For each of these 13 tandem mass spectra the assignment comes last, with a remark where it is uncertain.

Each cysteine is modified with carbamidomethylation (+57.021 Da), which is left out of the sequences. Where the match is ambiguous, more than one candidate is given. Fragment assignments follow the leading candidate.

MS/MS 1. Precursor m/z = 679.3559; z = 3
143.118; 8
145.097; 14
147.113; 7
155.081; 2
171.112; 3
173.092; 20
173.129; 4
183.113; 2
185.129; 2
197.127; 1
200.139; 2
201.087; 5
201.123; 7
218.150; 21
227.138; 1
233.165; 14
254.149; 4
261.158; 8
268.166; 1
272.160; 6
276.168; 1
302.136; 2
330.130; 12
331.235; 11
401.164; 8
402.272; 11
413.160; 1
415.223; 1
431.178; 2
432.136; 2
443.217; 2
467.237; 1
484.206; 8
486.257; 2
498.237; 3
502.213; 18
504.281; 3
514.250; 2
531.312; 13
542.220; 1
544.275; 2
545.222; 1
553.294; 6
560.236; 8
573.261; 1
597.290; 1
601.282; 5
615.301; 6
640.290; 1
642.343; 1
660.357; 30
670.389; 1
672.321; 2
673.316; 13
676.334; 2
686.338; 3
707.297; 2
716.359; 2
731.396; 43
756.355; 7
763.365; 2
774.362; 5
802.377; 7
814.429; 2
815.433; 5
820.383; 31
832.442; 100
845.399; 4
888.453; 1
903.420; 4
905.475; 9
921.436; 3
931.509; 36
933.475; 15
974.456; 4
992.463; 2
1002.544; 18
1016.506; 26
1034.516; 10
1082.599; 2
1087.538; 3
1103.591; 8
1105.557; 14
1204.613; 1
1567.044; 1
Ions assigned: 147.113 = y1, 218.150 = y2, 331.235 = y3, 402.272 = y4, 531.312 = y5, 660.357 = y6, 731.396 = y7, 832.442 = y8, 931.509 = y9, 1002.544 = y10, 1103.591 = y11, 888.453 = y18^2+, 261.158 = b2, 504.281 = b4, 676.334 = b6, 763.365 = b7, 820.383 = b8, 933.475 = b9, 467.237 = b9^2+, 1034.516 = b10, 1105.557 = b11, 1204.613 = b12, 200.139 = y2-H2O, 201.123 = y2-NH3, 642.343 = y6-H2O, 814.429 = y8-H2O, 544.275 = b5-NH3, 802.377 = b8-H2O, 1016.506 = b10-H2O, 1087.538 = b11-H2O, 233.165 = a2, 905.475 = a9, 143.118 = internal GI-CO, 145.097 = internal TA-CO, 155.081 = internal TA-H2O, 171.112 = internal GI, 173.092 = internal TA, 185.129 = internal AI, 201.087 = internal AE, 254.149 = internal GIT-H2O, 272.160 = internal GIT, 302.136 = internal TAE, 330.130 = internal AEE, 401.164 = internal AEEA, 431.178 = internal TAEE, 443.217 = internal EEAI
Suggested sequence: LFKDGDSGITAVTAEEAIAK (confidence 99%)

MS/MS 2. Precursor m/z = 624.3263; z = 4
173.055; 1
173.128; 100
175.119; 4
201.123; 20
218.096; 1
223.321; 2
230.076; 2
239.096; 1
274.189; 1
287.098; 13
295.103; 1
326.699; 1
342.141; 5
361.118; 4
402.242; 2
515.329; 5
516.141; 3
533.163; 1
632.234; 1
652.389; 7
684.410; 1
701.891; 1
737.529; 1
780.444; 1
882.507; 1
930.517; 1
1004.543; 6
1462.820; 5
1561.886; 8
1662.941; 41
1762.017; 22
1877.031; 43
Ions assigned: 175.119 = y1, 274.189 = y2, 402.242 = y3, 515.329 = y4, 652.389 = y5, 326.699 = y5^2+, 780.444 = y6, 1462.820 = y12, 1561.886 = y13, 1662.941 = y14, 1762.017 = y15, 1877.031 = y16, 1004.543 = y17^2+, 201.123 = b2, 930.517 = y16-NH3^2+, 173.128 = a2, 173.055 = internal GD, 230.076 = internal DN, 287.098 = internal GDN, 361.118 = internal DNM
Suggested sequence: TVGDNMDVTVLRDGQLQHIQVR (confidence 99%)

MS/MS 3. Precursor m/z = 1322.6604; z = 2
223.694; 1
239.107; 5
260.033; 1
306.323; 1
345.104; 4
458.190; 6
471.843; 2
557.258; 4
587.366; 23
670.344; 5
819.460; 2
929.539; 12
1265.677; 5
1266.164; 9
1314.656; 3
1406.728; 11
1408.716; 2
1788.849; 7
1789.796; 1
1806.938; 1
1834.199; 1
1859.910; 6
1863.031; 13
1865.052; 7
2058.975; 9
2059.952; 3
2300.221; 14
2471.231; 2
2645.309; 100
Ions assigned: 587.366 = y4, 929.539 = y7, 1406.728 = y11, 2300.221 = y19, 345.104 = b3, 458.190 = b4, 557.258 = b5, 670.344 = b6
Suggested sequence: DNDLVLVAPWDFQSDRADIIWR (confidence 90%)

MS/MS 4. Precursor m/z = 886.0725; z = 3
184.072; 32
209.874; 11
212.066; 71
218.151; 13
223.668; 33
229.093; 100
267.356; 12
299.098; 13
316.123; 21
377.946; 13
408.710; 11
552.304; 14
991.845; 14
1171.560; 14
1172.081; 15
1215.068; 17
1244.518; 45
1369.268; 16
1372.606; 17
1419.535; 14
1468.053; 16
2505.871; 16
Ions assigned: 218.151 = y2, 1244.518 = y12, 1372.606 = y13, 229.093 = b2, 316.123 = b3, 212.066 = b2-NH3, 299.098 = b3-NH3
Suggested sequence: NNSGGGDAVYVHLKGPDEFGHDGDAK (confidence 60%) / something else (confidence 40%)

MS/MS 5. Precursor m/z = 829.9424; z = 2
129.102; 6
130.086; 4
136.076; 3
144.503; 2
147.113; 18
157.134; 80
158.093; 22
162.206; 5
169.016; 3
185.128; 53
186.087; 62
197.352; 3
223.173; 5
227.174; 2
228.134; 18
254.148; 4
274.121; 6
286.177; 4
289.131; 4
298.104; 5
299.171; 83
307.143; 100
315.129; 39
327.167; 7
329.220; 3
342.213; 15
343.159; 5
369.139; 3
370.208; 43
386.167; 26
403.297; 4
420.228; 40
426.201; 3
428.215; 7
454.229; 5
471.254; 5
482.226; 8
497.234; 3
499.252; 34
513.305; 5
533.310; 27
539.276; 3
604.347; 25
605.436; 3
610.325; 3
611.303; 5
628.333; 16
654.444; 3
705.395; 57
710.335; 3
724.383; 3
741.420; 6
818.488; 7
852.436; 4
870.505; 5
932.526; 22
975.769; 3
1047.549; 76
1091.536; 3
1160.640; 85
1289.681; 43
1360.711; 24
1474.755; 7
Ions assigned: 147.113 = y1, 307.143 = y2, 420.228 = y3, 533.310 = y4, 604.347 = y5, 705.395 = y6, 818.488 = y7, 932.526 = y8, 1047.549 = y9, 1160.640 = y10, 1289.681 = y11, 1360.711 = y12, 1474.755 = y13, 185.128 = b2, 299.171 = b3, 370.208 = b4, 499.252 = b5, 129.102 = y1-H2O, 130.086 = y1-NH3, 289.131 = y2-H2O, 482.226 = b5-NH3, 710.335 = b7-NH3, 157.134 = a2, 342.213 = a4, 471.254 = a5, 158.093 = internal NA-CO, 186.087 = internal NA, 227.174 = internal LI, 228.134 = internal IN, 274.121 = internal IC, 286.177 = internal ITA, 315.129 = internal NAE, 343.159 = internal IDN, 428.215 = internal INAE
Suggested sequence: AINAEIDNITALICK (confidence 99%)

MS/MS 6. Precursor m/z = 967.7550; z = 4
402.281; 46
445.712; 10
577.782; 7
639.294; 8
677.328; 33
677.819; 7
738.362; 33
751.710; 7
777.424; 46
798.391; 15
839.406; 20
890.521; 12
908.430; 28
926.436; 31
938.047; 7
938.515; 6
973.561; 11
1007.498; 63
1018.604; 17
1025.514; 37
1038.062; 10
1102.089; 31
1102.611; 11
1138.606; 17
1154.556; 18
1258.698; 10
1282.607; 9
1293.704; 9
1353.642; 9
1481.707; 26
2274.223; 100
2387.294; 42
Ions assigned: 402.281 = y3, 777.424 = y6, 890.521 = y7, 1018.604 = y8, 1102.089 = y20^2+, 2274.223 = y21, 2387.294 = y22, 1293.704 = y24^2+, 639.294 = b6, 738.362 = b7, 839.406 = b8, 926.436 = b9, 1025.514 = b10, 1154.556 = b11, 577.782 = b11^2+, 1282.607 = b12, 1353.642 = b13, 677.328 = b13^2+, 1481.707 = b14, 908.430 = b9-H2O, 1007.498 = b10-H2O
Suggested sequence: HGVVMDVTSVEQAQIAEEAGAVAVMVLDKLPYDVRK (confidence 90%)

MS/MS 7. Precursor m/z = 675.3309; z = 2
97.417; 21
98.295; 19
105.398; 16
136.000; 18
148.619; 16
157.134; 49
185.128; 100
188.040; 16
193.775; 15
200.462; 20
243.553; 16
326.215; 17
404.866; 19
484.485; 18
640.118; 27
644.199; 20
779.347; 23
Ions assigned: 779.347 = y9, 185.128 = b2, 157.134 = a2
Suggested sequence: AILDSASTGSAGDGK (confidence 60%) / something else (confidence 40%)

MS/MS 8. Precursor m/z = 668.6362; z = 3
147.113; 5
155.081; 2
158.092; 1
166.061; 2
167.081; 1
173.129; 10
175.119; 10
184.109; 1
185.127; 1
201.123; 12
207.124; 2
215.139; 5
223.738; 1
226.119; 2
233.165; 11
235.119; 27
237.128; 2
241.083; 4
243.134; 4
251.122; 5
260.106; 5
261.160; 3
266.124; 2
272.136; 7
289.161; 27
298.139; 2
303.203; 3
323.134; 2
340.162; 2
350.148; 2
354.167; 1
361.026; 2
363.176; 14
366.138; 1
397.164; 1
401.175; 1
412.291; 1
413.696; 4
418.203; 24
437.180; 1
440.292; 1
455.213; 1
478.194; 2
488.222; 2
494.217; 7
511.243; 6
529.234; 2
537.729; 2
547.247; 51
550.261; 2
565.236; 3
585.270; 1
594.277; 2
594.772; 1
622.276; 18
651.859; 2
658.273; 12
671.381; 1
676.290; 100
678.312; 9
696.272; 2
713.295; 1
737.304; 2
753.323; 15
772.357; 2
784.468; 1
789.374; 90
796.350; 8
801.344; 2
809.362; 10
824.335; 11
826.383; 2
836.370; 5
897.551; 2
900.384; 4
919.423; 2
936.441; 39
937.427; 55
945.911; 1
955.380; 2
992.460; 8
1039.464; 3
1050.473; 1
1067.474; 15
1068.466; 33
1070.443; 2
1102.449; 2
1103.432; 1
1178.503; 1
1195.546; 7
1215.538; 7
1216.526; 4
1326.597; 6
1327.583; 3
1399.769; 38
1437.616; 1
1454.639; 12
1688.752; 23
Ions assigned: 175.119 = y1, 289.161 = y2, 418.203 = y3, 547.247 = y4, 676.290 = y5, 789.374 = y6, 936.441 = y7, 1067.474 = y8, 1195.546 = y9, 1454.639 = y11, 796.350 = y12^2+, 1688.752 = y13, 945.911 = y15^2+, 201.123 = b2, 550.261 = b5, 809.362 = b7, 937.427 = b8, 1068.466 = b9, 1215.538 = b10, 158.092 = y1-NH3, 272.136 = y2-NH3, 401.175 = y3-NH3, 529.234 = y4-H2O, 658.273 = y5-H2O, 1178.503 = y9-NH3, 1437.616 = y11-NH3, 836.370 = y13-NH3^2+, 298.139 = b3-H2O, 173.129 = a2, 207.124 = internal PH-CO, 215.139 = internal LE-CO, 233.165 = internal FL-CO, 235.119 = internal PH, 243.134 = internal LE, 260.106 = internal QM, 261.160 = internal FL, 266.124 = internal HQ, 350.148 = internal DPH, 363.176 = internal PHQ, 397.164 = internal HQM, 437.180 = internal SDPH, 494.217 = internal PHQM, 622.276 = internal PHQMQ
Suggested sequence: ISDPHQMQMFLEEENR (confidence 99%)

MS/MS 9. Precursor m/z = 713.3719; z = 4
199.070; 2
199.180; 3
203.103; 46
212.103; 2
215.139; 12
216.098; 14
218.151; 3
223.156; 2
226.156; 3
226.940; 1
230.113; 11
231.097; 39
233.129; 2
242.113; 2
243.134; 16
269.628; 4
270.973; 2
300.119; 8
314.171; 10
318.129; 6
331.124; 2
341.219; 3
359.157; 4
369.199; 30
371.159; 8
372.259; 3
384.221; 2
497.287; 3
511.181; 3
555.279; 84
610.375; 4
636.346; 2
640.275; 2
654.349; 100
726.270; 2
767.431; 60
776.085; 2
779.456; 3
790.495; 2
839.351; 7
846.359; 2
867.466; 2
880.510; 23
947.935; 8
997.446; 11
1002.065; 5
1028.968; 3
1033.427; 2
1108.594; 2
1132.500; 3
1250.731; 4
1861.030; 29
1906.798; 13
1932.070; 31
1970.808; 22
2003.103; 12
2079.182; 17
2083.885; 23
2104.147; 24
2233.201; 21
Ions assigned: 372.259 = y3, 790.495 = y6, 1250.731 = y10, 779.456 = y13^2+, 880.510 = y15^2+, 1861.030 = y16, 1932.070 = y17, 2003.103 = y18, 1002.065 = y18^2+, 2104.147 = y19, 2233.201 = y20, 231.097 = b2, 318.129 = b3, 1108.594 = y20-NH3^2+, 300.119 = b3-H2O, 371.159 = b4-H2O, 203.103 = a2, 314.171 = internal LEA, 359.157 = internal TQE
Suggested sequence: TESATQETAATTTGHLEAFLYRVPKK (confidence 90%)

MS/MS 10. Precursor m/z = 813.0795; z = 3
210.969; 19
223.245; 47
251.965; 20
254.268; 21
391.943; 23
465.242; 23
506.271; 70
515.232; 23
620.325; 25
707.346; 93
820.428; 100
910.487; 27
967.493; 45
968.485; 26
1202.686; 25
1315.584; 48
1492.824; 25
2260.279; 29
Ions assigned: 506.271 = y4, 707.346 = y6, 820.428 = y7, 967.493 = y8, 1315.584 = y11, 910.487 = b8
Suggested sequence: EVKPEDLVLVGCMFLSNPSFR (confidence 90%)

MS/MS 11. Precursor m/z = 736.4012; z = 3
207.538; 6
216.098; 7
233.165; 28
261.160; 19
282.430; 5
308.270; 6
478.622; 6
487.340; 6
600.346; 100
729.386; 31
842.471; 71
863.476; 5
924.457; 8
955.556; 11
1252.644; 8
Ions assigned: 600.346 = y5, 729.386 = y6, 842.471 = y7, 955.556 = y8, 261.160 = b2, 924.457 = b7, 1252.644 = b10, 233.165 = a2, 216.098 = internal SQ
Suggested sequence: FIIICNYLSQIIEPIQSR (confidence 90%)

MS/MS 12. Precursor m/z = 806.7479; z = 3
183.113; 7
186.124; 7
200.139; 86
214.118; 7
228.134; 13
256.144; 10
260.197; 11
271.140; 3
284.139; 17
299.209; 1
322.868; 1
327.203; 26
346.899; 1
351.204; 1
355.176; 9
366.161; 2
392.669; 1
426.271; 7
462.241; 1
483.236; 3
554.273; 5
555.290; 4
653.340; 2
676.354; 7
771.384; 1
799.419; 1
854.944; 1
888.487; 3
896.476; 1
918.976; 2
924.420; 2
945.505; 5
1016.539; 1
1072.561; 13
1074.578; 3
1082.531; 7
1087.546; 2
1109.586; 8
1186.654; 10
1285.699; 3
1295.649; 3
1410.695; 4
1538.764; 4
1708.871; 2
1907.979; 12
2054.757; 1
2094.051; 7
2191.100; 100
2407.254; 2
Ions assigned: 260.197 = y2, 676.354 = y6, 1109.586 = y10, 555.290 = y10^2+, 1295.649 = y12, 1410.695 = y13, 1538.764 = y14, 1708.871 = y16, 854.944 = y16^2+, 918.976 = y17^2+, 1907.979 = y18, 2094.051 = y19, 2191.100 = y20, 228.134 = b2, 1087.546 = y20-NH3^2+, 200.139 = a2, 256.144 = internal PW-CO, 271.140 = internal AQA, 284.139 = internal PW, 299.209 = internal AVK, 355.176 = internal PWA, 483.236 = internal PWAQ, 554.273 = internal PWAQA, 653.340 = internal PWAQAV
Suggested sequence: NIPWAQAVKDADGTFKSAEELK (confidence 99%)

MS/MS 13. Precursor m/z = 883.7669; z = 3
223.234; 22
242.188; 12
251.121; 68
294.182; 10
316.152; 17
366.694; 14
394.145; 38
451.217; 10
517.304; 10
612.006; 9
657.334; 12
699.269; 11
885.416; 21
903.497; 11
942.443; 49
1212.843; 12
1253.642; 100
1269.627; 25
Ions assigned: 657.334 = y5, 885.416 = y7, 942.443 = y8, 1253.642 = y11, 394.145 = b3, 251.121 = a2, 242.188 = internal LK, 316.152 = internal SEV
Suggested sequence: MFDM(+15.99)WSEVLKLPTIGPMYAFTR (confidence 50%) / M(+15.99)FDMWSEVLKLPTIGPMYAFTR (confidence 10%) / something else (confidence 40%)
The site of the modification is ambiguous.

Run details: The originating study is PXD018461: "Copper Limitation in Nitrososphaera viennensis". The sample was taken from Nitrososphaera viennensis EN76. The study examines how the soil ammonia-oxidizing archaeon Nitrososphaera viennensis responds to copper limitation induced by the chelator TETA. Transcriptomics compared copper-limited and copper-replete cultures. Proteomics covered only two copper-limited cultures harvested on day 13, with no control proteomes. enzyme=trypsin. The peptides were measured on Q Exactive Plus. Fragment peaks have been charge-reduced to 1+ wherever their charge could be determined.